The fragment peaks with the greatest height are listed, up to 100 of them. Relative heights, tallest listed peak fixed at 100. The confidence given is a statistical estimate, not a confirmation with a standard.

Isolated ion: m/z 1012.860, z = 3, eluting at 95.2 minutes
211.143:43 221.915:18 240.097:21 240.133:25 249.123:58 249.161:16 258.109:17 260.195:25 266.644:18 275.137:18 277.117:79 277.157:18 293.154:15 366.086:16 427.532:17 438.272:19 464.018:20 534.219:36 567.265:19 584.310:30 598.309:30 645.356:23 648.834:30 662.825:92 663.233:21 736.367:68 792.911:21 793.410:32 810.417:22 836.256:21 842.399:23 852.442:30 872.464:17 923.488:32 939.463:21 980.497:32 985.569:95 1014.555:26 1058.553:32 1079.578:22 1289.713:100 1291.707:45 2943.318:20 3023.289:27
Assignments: y2+ at 260.195, y8+ at 852.442, y9+ at 980.497, y10+ at 1079.578, y12+ at 1289.713, y12++ at 645.356, b2+ at 277.117, b4+ at 534.219, b7+ at 872.464, b9+ at 1058.553, b10++ at 598.309, b11++ at 662.825, b12++ at 736.367, b13++ at 792.911, a2+ at 249.123, int PI at 211.143, int EQ-H2O at 240.097, int LY-CO at 249.161, int EQ at 258.109, int LY at 277.157, int PLVQ at 438.272, b13++ 13C at 793.410
Call: FEEQKPISVHEFLYPLVQGYDSVALK
Posterior probability: 0.99
Chemical formula: C143H214N32O41
Share of listed intensity explained: 59%
Backbone bonds with an ion: 13 of 25
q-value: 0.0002

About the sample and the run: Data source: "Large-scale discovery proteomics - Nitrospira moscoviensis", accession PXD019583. Species of origin: Nitrospira moscoviensis. Peptides were produced with trypsin as the protease. Spectrometer: Q Exactive.